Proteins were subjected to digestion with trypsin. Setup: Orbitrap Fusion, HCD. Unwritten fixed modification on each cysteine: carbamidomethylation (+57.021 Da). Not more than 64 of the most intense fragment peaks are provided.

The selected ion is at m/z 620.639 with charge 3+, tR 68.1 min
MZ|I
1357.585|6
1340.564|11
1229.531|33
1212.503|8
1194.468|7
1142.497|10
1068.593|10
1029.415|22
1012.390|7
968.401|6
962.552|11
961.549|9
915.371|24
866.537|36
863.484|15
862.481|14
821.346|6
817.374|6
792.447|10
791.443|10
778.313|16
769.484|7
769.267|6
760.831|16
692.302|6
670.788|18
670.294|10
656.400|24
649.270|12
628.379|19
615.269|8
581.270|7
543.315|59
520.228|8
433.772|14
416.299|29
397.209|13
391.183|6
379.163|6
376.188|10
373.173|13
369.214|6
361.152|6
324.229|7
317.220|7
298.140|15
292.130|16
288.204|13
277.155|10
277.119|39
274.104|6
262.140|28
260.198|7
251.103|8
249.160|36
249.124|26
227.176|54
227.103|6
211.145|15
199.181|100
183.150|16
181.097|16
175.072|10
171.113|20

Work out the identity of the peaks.
199.18 = a2 | 227.18 = b2 | 249.16 = LY-CO internal | 262.14 = y2 | 277.16 = LY internal | 292.13 = YQ internal | 361.15 = YQS-H2O internal | 373.17 = y3-H2O | 379.16 = YQS internal | 391.18 = y3 | 520.23 = y4 | 615.27 = y10^2+ | 649.27 = y5 | 670.29 = y11-H2O^2+ | 670.79 = y11-NH3^2+ | 760.83 = y12^2+ | 778.31 = y6 | 817.37 = y13^2+ | 915.37 = y7 | 1012.39 = y8-NH3 | 1029.42 = y8 | 1142.50 = y9 | 1212.50 = y10-NH3 | 1229.53 = y10 | 1340.56 = y11-NH3 | 1357.59 = y11

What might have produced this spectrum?
#1 ILLYQSLNHEEEEDK (prob. 0.99)